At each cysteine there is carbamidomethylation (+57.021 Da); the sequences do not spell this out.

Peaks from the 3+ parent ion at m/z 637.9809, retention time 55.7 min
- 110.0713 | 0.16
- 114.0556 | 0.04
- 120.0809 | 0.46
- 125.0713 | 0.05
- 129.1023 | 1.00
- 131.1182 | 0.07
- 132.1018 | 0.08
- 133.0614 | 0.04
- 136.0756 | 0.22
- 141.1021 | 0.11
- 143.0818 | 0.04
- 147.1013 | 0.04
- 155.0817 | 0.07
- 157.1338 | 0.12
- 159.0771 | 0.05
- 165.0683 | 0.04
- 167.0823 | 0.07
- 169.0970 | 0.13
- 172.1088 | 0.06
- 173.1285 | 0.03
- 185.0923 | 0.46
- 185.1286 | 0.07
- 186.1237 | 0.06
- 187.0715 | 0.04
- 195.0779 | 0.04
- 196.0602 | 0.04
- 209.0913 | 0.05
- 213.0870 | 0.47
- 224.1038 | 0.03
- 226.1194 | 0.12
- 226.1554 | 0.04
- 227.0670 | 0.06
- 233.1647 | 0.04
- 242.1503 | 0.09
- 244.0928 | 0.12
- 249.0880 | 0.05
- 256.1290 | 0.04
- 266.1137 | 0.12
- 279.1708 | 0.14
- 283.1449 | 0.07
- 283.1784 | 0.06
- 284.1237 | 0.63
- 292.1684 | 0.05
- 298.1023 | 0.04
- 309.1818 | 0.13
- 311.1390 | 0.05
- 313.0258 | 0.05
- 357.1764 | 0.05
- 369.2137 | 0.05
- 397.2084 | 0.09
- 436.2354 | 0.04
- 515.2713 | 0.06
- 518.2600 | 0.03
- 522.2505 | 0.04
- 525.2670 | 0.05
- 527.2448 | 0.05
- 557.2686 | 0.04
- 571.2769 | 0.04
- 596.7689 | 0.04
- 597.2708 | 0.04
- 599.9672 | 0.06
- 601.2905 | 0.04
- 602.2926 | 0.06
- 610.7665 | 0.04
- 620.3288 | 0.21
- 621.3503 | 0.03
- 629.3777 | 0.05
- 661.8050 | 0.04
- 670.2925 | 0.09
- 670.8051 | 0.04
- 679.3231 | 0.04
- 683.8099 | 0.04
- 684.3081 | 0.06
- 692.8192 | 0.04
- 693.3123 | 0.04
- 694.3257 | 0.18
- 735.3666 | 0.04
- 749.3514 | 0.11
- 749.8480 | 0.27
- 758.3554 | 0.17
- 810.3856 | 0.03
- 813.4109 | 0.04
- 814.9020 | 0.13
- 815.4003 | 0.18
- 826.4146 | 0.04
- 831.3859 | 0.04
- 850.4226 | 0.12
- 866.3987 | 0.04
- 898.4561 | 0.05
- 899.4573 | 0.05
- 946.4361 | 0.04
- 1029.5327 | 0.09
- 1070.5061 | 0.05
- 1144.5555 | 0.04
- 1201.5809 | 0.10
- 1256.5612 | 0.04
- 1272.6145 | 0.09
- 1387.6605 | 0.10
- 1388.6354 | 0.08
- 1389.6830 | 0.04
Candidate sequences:
* DPALQDAGDSSRKEYFI [good]
Modified residues: none | Elemental formula: C83H126N22O30 | Theoretical neutral mass: 1910.9010 Da | Precursor error: +10.4 ppm | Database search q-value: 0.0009 | Protein's organism: Homo sapiens | Stretches of unproven order: D1-P2, S10-K13, E14-Y15
Identified fragments:
284.12 b3
213.09 b2
120.08 immonium F
185.09 a2
749.85 y13-NH3(2+)
136.08 immonium Y
815.40 y14(2+) isotope
694.33 y12(2+)
758.36 y13(2+)
279.17 y2
814.90 y14(2+)
169.10 internal PA
266.11 b3-H2O
244.09 internal QD
157.13 internal AL-CO
850.42 y15(2+)
141.10 internal PA-CO
749.35 y13-H2O(2+)
1387.66 y12
1201.58 y10
242.15 internal LQ
1272.61 y11
397.21 b4
1029.53 y8
132.10 y1
283.14 internal YF-CO
185.13 internal AL
515.27 y8(2+)
357.18 internal LQD
159.08 internal DA-CO
311.14 internal YF
525.27 b5
369.21 a4
693.31 b7-H2O
256.13 a3
601.29 y10(2+)
195.08 b2-H2O
187.07 internal DA
1144.56 y9
571.28 y4

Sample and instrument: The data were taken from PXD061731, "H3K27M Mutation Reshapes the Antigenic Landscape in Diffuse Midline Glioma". This one is from Homo sapiens. Conditions of this sample: strain: BT245; material: cells; genotype: H3K27M knockout (mutant H3F3A allele disrupted); health: diffuse midline glioma, H3K27-altered; treatment: untreated; medium: tumour stem medium; extract: HLA class I immunoprecipitation (W6/32). Digestion enzyme: none used. How were the spectra acquired? On Orbitrap Exploris 480, using HCD.